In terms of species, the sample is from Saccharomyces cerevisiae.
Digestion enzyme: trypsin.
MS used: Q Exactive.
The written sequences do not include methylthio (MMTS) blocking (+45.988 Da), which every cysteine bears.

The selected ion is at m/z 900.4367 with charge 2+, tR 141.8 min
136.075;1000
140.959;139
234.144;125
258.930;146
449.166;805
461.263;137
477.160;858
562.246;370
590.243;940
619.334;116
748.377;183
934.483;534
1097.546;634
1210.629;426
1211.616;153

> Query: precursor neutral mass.
Multiplying (m/z − 1.00728) by 2 gives a neutral mass of 1798.859 Da.

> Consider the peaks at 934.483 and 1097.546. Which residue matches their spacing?
The gap is 163.063, which matches tyrosine (Y), residue mass 163.063.

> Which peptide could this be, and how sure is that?
(-17.03)-QSDYIIYSVEASNISK
Confidence: near certain
Competing matches: none

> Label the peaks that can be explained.
136.075 (Imm-Y) | 590.243 (b5) | 477.160 (b4) | 449.166 (a4) | 1097.546 (y10) | 934.483 (y9) | 1210.629 (y11) | 562.246 (a5) | 748.377 (y7) | 461.263 (y4) | 234.144 (y2) | 619.334 (y6)

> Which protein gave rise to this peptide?
Prephenate dehydrogenase [NADP(+)] (TYR1, P20049), residues 72 to 87.